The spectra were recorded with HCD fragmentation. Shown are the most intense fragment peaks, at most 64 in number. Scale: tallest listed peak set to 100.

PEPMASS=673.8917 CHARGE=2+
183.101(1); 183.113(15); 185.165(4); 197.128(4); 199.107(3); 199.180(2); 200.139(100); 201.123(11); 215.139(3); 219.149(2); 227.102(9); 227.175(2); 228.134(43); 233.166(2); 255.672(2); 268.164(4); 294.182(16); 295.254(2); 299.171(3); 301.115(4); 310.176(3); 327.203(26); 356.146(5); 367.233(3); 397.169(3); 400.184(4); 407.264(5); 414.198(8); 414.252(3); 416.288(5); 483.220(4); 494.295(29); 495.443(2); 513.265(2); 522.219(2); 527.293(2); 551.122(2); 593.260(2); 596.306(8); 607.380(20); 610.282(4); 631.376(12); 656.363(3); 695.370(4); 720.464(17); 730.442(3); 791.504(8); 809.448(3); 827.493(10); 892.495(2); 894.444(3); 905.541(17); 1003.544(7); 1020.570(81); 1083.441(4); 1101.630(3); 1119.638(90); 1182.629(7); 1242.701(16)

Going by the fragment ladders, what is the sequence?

From precursor m/z 673.8917 and charge 2+, the neutral mass comes to 1345.769 Da.

y ions in order from the C-terminus, measured from water plus a proton (19.018):
y2 294.182: +275.164 = a gap that may be F + K (this step gives no order)
y3 407.264: +113.082 = L/I
y4 494.295: +87.031 = S
y5 607.380: +113.085 = L/I
y6 720.464: +113.084 = L/I
y7 791.504: +71.040 = A
y8 905.541: +114.037 = N
y9 1020.570: +115.029 = tentatively D
y10 1119.638: +99.068 = V
Difference between MH+ and the last y ion: 227.14 = a gap that may be A + R, or L/I + N, or Q + V (this step gives no order)

b-ion series, N-terminus onward, starting at 1.007 (a proton):
b2 228.134: +227.127 = a gap that may be A + R, or L/I + N, or Q + V (this step gives no order)
b3 327.203: +99.069 = V

These steps get as far as <gap 227.127>V<gap 115.029>NALLSL<gap 275.164>, leaving the gaps open. Leu and Ile weigh the same, so both are written L.

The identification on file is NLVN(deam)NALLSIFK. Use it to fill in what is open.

227.127: NL, 227.127 by calculation
115.029: N(deam), 115.027 by calculation
275.164: FK, 275.163 by calculation
Whole peptide: calculated 1345.761 Da, measured 1345.769.

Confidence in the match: confident
Ions assigned: 183.113 (int. LS-H2O), 199.180 (int. LL-CO), 200.139 (a2), 201.123 (int. LS), 227.175 (int. LL), 228.134 (b2), 294.182 (y2), 299.171 (int. NAL), 301.115 (int. N(deam)NA), 310.176 (b3-NH3), 327.203 (b3), 400.184 (int. VN(deam)NA), 407.264 (y3), 414.198 (int. N(deam)NAL), 494.295 (y4), 607.380 (y5), 610.282 (b6-NH3), 720.464 (y6), 791.504 (y7), 905.541 (y8), 1003.544 (y9-NH3), 1020.570 (y9), 1101.630 (y10-H2O), 1119.638 (y10)